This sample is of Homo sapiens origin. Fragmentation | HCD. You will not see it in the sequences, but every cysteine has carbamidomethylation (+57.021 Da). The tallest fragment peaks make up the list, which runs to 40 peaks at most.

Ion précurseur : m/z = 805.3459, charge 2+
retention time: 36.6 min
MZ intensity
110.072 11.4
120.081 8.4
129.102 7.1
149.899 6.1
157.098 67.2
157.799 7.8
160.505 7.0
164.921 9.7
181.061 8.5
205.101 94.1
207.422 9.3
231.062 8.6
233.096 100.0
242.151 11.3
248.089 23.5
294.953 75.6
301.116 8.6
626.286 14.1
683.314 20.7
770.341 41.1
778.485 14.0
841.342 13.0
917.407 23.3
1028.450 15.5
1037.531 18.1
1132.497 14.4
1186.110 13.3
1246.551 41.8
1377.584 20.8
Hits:
1. TMMNSQFSGHLQND (99%)
Modified residues: none
Formula: C65H100N20O24S2
Theoretical neutral mass: 1608.6661 Da
Explained intensity: 63%
Backbone bonds with an ion: 8 of 13
Order not shown by the fragments: T1-M2, S5-Q6, H10-Q12, N13-D14
Peak assignments:
- 110.072: H immonium
- 120.081: F immonium
- 205.101: a2
- 231.062: y2-NH3
- 233.096: b2
- 242.151: internal LQ
- 248.089: y2
- 626.286: y5
- 683.314: y6
- 770.341: y7
- 917.407: y8
- 1028.450: y9-NH3
- 1132.497: y10
- 1246.551: y11
- 1377.584: y12